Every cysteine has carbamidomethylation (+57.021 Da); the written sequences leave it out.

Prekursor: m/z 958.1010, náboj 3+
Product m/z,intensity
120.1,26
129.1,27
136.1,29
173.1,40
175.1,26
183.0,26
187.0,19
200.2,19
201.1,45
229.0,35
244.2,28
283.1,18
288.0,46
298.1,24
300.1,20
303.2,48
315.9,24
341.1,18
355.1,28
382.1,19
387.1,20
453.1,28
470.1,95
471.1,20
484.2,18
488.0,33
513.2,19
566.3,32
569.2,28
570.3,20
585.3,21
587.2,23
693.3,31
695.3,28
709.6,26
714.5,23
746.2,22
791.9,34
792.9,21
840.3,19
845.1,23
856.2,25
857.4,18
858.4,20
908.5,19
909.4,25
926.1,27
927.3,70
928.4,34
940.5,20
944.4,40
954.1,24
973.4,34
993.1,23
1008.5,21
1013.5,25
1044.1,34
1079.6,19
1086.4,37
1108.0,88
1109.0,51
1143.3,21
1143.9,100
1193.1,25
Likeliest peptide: EADGDVAGAATVMEELQVETYGSMDKR (0.99)
PTMs: none
Chemical formula: C118H190N32O47S2
Precursor error: -3.2 ppm
Bond coverage: 14 of 26
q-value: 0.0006
Precursor neutral mass: 2871.281 Da
Residues the ladder does not order: E1-A2, G4-D5, T11-V12, M13-V18, E19-T20, G22-D25
Fragment annotation: 1143.9 -> y21++, 470.1 -> b5-H2O+, 1108.0 -> y20++, 303.2 -> y2+, 288.0 -> a3+, 201.1 -> b2+, 173.1 -> a2+, 1086.4 -> y9+, 1044.1 -> y18++, 488.0 -> b5+, 693.3 -> y6+, 136.1 -> immonium Y, 569.2 -> b6-H2O+, 355.1 -> b4-H2O+, 175.1 -> y1+, 183.0 -> b2-H2O+, 856.2 -> y7+, 1193.1 -> y22++, 298.1 -> b3-H2O+, 315.9 -> b3+, 587.2 -> b6+, 1008.5 -> y17++, 471.1 -> b5-H2O+ M+1, 1079.6 -> y19++, 908.5 -> y15++

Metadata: The study's record names Drosophila melanogaster and Homo sapiens. The proteins underwent trypsin digestion. Source instrument: Orbitrap Fusion. Fragment m/z values are accurate only to about 0.5.